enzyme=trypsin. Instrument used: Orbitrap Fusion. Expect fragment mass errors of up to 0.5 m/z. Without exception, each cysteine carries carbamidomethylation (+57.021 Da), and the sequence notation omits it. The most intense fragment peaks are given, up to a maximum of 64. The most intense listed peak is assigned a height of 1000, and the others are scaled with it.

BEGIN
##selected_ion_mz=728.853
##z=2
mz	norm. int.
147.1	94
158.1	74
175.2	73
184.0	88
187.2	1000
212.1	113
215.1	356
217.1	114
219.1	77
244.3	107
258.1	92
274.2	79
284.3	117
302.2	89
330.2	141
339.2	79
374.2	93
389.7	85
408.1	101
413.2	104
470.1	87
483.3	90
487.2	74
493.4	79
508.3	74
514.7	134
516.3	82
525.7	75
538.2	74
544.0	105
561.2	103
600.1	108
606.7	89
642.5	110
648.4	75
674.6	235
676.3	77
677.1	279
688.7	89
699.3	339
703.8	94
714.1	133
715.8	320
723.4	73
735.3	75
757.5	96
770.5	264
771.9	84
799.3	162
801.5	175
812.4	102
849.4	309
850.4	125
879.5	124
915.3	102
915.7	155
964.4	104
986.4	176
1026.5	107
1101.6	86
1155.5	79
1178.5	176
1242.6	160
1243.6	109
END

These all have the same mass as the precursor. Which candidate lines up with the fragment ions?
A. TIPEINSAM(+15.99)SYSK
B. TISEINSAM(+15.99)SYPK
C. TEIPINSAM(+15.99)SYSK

The answer is TISEINSAM(+15.99)SYPK, option B. A count of matched b and y ions gives 4 for A, 9 for B and 2 for C.

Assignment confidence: high
Assignments: y1 147.1, a2 187.2, b2 215.1, y2 244.3, a3 274.2, b3-H2O 284.3, b3 302.2, b4-H2O 413.2, a5 516.3, y7 799.3, y9 1026.5, y10 1155.5, y11 1242.6, y11 13C 1243.6